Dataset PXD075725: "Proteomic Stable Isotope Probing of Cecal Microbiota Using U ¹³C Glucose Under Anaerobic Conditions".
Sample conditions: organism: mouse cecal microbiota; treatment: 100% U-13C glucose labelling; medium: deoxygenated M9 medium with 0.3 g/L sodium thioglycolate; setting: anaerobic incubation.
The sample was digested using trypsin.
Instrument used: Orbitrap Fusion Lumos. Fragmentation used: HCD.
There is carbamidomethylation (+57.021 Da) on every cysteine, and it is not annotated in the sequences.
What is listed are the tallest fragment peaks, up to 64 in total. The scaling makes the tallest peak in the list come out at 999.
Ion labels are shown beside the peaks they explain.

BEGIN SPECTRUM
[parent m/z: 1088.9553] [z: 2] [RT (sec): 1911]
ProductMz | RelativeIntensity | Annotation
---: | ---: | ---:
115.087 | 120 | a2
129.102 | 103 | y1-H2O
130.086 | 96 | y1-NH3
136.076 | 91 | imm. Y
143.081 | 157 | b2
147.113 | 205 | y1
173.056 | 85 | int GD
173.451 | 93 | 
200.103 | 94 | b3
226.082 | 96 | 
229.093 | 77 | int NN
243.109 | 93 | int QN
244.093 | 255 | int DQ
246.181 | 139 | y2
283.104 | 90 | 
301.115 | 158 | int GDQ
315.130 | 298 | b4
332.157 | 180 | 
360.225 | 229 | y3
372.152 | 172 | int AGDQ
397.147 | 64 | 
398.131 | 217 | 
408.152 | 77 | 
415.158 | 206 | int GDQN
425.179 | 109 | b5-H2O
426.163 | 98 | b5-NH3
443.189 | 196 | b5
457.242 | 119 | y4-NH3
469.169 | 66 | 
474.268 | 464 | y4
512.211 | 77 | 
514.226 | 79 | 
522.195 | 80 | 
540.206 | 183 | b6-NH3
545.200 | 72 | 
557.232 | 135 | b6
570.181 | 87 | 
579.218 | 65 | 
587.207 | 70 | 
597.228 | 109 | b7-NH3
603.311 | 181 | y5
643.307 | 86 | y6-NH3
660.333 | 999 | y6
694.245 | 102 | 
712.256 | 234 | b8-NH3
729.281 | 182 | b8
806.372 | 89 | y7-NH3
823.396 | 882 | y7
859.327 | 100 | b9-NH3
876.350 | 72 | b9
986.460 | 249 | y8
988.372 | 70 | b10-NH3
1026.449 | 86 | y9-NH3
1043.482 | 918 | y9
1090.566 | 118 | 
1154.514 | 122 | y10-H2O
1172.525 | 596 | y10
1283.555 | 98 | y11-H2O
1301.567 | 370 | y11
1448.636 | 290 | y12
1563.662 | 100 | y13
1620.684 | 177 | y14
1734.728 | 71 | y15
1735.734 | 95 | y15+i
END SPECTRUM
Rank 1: AAGDQNGDFEEGYYGENNVK
Confidence: almost certain
Mods: none | Intensity explained: 86% | Bonds covered: 18 of 19 | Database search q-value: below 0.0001 | Neutral mass: 2175.896 Da | Stretches of unproven order: none